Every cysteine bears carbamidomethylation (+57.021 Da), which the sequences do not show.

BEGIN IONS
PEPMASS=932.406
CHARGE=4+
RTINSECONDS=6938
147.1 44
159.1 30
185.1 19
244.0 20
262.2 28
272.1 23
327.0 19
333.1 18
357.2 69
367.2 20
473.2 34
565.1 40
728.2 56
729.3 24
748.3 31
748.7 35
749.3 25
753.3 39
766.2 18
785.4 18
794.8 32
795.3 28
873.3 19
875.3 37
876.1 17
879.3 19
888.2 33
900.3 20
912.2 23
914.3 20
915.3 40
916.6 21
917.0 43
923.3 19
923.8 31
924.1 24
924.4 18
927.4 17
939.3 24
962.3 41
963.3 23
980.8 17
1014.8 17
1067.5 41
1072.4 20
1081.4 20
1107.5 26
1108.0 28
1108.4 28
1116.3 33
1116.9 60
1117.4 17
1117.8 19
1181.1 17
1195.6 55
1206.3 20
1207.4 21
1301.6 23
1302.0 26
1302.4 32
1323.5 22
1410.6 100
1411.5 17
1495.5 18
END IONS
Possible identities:
* ADGATSDDLDLHDDRLSYLSAPGSEYSM[Oxidation]YSTDSR (confidence 90%)
Calculated monoisotopic mass: 3725.5911 Da | Bonds covered: 12 of 33 | Protein match: Tight junction protein 1 (Tjp1, P39447) | Species: Mus musculus | Observed mass: 3725.595 Da | Order not shown by the fragments: A1-D2, A4-D8, L9-Y18, L19-S20, P22-E25, S30-D32, S33-R34
Fragment ions: 159.1 is a2+, 244.0 is b3+, 262.2 is y2+, 367.2 is b8++, 565.1 is y5+, 728.2 is y6+, 729.3 is y6+ isotope, 748.3 is y13++, 875.3 is y7+, 876.1 is y7+ isotope, 962.3 is y8+, 963.3 is y8+ isotope, 980.8 is b18++, 1072.4 is b20-NH3++ or b20-H2O++, 1081.4 is b20++, 1107.5 is b21-H2O++ or y9-H2O+, 1116.9 is b21++, 1181.1 is y32+++, 1302.0 is b25++, 1323.5 is y11-H2O+, 1495.5 is y13+

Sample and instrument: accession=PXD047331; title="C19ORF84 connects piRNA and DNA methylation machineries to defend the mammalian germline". The material is from Mus musculus. Protein cleavage by trypsin. For these measurements the instrument was Orbitrap Fusion Lumos and fragmentation was done by HCD. Fragment m/z values are accurate only to about 0.5.